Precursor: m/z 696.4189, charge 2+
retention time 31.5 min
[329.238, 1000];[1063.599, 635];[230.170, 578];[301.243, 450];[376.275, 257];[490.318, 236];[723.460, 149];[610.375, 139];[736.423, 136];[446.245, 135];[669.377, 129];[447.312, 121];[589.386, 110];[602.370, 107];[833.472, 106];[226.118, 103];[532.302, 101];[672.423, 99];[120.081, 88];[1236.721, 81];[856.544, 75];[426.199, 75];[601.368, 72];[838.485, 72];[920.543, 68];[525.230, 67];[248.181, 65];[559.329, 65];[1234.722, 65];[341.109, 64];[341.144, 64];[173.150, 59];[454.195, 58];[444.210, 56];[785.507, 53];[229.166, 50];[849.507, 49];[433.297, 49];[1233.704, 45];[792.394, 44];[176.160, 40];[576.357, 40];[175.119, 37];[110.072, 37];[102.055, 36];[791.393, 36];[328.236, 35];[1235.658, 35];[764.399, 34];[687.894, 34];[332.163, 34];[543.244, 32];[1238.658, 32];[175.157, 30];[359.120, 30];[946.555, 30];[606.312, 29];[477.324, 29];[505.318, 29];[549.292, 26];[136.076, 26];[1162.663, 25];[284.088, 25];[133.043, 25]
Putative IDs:
1. (tmt)-VPQDIYAK(tmt) | high, 99%
Mods: a TMT 6/10/11-plex tag on the N-terminus and a TMT 6/10/11-plex tag on K8 | Theoretical neutral mass: 1390.8226 Da | Precursor mass error: +0.5 ppm | Bonds covered: 6 of 7 | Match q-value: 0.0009
Ion assignments: 329.238 b1, 1063.599 y7, 230.170 whole tag, 301.243 a1, 376.275 y1, 723.460 y4, 610.375 y3, 669.377 b4, 447.312 y2, 226.118 PQ internal, 532.302 y7²⁺, 838.485 y5, 341.144 PQD internal, 136.076 imm. Y

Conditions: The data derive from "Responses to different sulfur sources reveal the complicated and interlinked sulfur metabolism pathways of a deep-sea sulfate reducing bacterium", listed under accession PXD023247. Species: Oceanidesulfovibrio marinus. The sample: run type: fraction series; strain: CS1; material: cells. Digestion: trypsin. MS2 spectra: HCD, acquired on Q Exactive Plus.